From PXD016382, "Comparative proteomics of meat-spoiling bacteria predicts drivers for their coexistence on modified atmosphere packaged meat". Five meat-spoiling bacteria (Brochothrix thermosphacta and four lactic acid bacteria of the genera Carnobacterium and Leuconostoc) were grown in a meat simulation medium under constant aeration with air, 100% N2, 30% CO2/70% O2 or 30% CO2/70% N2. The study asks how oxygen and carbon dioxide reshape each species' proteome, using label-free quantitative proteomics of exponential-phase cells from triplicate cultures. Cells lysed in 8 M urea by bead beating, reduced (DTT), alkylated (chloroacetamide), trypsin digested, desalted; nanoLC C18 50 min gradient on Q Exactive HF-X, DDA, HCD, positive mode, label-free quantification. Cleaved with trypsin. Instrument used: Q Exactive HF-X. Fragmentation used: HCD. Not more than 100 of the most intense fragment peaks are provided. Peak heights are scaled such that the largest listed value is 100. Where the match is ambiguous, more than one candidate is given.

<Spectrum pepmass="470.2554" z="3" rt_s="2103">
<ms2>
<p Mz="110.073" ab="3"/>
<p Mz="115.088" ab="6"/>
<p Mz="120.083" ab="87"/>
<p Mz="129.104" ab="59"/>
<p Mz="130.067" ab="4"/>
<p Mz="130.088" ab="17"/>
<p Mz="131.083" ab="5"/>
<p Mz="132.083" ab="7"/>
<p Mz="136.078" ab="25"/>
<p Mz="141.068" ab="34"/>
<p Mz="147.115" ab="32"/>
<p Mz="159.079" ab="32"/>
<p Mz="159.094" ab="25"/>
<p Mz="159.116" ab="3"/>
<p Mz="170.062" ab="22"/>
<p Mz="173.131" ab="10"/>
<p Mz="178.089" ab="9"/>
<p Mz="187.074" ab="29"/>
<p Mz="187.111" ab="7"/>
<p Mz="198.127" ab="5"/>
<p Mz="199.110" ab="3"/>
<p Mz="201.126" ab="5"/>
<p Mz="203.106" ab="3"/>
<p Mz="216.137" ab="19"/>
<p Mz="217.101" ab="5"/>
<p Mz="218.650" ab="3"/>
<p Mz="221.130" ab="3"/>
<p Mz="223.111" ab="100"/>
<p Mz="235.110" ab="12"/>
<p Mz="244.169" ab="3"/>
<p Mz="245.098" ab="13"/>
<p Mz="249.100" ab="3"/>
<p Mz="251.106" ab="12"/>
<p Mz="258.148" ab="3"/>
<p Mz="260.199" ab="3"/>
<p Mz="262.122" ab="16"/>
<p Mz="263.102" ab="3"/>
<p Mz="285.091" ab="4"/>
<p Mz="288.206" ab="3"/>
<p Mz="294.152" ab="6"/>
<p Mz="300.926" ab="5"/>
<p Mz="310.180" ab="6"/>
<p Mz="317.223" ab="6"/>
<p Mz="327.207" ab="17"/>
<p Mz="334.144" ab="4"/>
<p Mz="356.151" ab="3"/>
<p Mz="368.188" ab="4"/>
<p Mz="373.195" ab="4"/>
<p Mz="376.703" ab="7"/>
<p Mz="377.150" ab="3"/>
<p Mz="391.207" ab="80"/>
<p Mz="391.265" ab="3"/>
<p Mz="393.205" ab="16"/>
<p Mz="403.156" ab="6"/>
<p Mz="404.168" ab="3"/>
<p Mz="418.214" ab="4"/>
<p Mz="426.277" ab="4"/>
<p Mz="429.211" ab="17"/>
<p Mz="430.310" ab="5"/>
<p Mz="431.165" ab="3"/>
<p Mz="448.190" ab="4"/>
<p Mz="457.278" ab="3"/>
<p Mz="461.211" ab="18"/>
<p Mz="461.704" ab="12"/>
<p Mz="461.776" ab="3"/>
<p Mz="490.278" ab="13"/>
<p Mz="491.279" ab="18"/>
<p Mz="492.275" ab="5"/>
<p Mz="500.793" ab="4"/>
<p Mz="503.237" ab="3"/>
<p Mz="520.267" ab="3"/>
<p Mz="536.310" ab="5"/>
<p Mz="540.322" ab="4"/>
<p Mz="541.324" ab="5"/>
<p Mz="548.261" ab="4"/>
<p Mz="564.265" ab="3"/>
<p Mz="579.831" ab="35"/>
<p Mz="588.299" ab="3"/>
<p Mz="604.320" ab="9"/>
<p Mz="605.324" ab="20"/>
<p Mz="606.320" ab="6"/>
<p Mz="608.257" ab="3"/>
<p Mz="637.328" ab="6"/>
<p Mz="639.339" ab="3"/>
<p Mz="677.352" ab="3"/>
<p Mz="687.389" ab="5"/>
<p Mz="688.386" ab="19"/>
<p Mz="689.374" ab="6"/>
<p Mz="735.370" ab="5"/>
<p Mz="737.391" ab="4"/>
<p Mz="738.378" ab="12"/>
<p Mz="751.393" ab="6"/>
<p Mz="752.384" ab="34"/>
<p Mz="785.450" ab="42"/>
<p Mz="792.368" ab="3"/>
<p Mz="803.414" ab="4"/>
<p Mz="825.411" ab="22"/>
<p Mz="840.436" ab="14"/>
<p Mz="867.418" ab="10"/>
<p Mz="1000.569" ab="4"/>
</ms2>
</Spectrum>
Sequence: SYSASKPEEIGLK (prob. 70%) or SYSASKPEELGIK (prob. 30%)
The sequence fits with Ile and with Leu.
Observed mass: 1407.744 Da
Ion assignments under the best match:
223.111 a2
129.104 y1-H2O
785.450 y7
579.831 y11^2+
147.115 y1
136.078 Y immonium
688.386 y6
130.088 y1-NH3
251.106 b2
317.223 y3
492.275 y9-NH3^2+
430.310 y4
536.310 y10^2+
1000.569 y9
500.793 y9^2+
356.151 int. PEE
159.116 y3^2+
639.339 int. PEEIGL
260.199 y2
457.278 y8^2+
Apparently also in the isolation window: ADFNVPM[Oxidation]K/2 at m/z 469.23, with b2 187.074, y2 294.152, b3 334.144, y3 391.207, b4 448.190, y4 490.278, y5 604.320, y6 751.393